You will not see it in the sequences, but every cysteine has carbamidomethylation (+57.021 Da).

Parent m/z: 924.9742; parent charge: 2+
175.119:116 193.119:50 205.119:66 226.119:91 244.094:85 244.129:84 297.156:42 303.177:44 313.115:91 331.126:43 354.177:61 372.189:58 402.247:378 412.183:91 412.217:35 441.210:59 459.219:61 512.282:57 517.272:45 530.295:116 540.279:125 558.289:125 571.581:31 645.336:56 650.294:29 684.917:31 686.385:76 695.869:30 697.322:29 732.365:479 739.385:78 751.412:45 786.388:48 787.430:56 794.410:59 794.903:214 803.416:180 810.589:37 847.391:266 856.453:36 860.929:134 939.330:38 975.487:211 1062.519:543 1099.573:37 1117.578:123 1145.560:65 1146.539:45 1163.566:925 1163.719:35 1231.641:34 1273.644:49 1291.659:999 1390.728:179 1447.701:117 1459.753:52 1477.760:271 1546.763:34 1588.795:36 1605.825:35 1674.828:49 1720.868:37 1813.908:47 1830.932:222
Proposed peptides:
1) KDQSVKTSKDSQDVQR | 0.99
Mods: none
Calculated mass: 1847.9337 Da
Mass error: +0.1 ppm
From protein: 26S rRNA (cytosine-C(5))-methyltransferase nsun-1 (nsun-1, Q9TYV5)
Residues: 393-408
Measured neutral mass: 1847.934 Da
Assignments:
  175.119 y1
  226.119 b2-H2O
  244.094 DQ internal
  244.129 b2
  303.177 y2
  313.115 DQS-H2O internal
  331.126 DQS internal
  354.177 b3-H2O
  372.189 b3
  402.247 y3
  441.210 b4-H2O
  459.219 b4
  517.272 y4
  530.295 a5
  540.279 b5-H2O
  558.289 b5
  645.336 y5
  686.385 b6
  695.869 y12^2+
  732.365 y6
  739.385 y13^2+
  787.430 b7
  794.410 y14-H2O^2+
  794.903 y14-NH3^2+
  803.416 y14^2+
  847.391 y7
  856.453 b8-H2O
  860.929 y15^2+
  975.487 y8
  1062.519 y9
  1099.573 b10-H2O
  1117.578 b10
  1145.560 y10-H2O
  1146.539 y10-NH3
  1163.566 y10
  1273.644 y11-H2O
  1291.659 y11
  1390.728 y12
  1447.701 b13
  1459.753 y13-H2O
  1477.760 y13
  1546.763 b14
  1588.795 y14-NH3
  1605.825 y14
  1674.828 b15

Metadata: The sample was obtained from Caenorhabditis elegans. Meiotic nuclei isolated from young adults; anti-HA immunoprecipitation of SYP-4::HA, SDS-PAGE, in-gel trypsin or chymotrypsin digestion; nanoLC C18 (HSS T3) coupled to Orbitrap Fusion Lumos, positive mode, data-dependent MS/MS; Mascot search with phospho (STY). The digestion used chymotrypsin.